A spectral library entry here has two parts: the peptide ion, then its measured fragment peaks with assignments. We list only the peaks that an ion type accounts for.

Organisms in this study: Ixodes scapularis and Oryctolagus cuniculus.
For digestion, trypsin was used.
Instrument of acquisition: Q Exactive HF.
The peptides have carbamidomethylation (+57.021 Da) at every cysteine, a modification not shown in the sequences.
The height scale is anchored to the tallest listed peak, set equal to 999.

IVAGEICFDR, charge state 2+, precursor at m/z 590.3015
[84.045,48] (immonium E-H2O)
[86.097,999] (immonium L/I)
[101.072,44] (int AG-CO)
[102.056,44] (immonium E)
[120.082,219] (immonium F)
[129.067,35] (int AG)
[175.120,166] (y1+)
[185.166,780] (a2+)
[213.161,326] (b2+)
[258.109,43] (int AGE)
[437.216,43] (y3+)
[597.245,82] (y4+)
[710.335,70] (y5+)
[896.401,61] (y7+)
[967.438,123] (y8+)
Estimated confidence: 0.99

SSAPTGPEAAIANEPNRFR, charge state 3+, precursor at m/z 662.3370
[141.103,52] (int AP-CO)
[157.062,253] (b2-H2O+)
[169.098,57] (int AP)
[171.114,157] (int PT-CO)
[175.073,47] (b2+)
[175.120,58] (y1+)
[181.098,39] (int PT-H2O)
[199.109,143] (int PT)
[228.099,232] (b3-H2O+)
[238.120,72] (int SAP-H2O)
[256.131,42] (int SAP)
[355.163,41] (int GPEA)
[502.263,36] (y8++)
[558.803,58] (y9++)
[580.636,392] (y16+++)
[594.322,142] (y10++)
[604.316,46] (y17+++)
[629.841,222] (y11++)
[672.363,69] (y5-NH3+)
[689.389,102] (y5+)
[694.363,81] (y12++)
[742.889,467] (y13++)
[771.400,999] (y14++)
[812.920,49] (y15-H2O++)
[813.416,55] (y15-NH3++)
[821.924,704] (y15++)
[861.447,95] (y16-H2O++)
[861.945,124] (y16-NH3++)
[870.451,916] (y16++)
[905.971,95] (y17++)
[986.488,61] (y8-NH3+)
Estimated confidence: 0.99

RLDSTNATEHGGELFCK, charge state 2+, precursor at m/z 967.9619
[270.194,101] (b2+)
[289.135,115] (y2-H2O+)
[307.146,730] (y2+)
[385.222,999] (b3+)
[454.216,469] (y3+)
[567.300,387] (y4+)
[684.818,465] (b13++)
[687.347,142] (b6+)
[696.345,109] (y5+)
[741.355,336] (b14++)
[753.368,165] (y6+)
[758.384,132] (b7+)
[810.388,549] (y7+)
[814.893,243] (b15++)
[859.433,198] (b8+)
[894.912,142] (b16++)
[947.445,430] (y8+)
[958.958,213] (p-H2O++)
[959.461,380] (p-H2O++ M+1)
[988.477,803] (b9+)
[1125.535,511] (b10+)
[1182.556,182] (b11+)
[1239.576,100] (b12+)
[1248.575,114] (y11+)
[1368.632,358] (b13+)
[1481.701,220] (b14+)
[1550.701,300] (y14+)
[1628.778,223] (b15+)
Estimated confidence: 0.99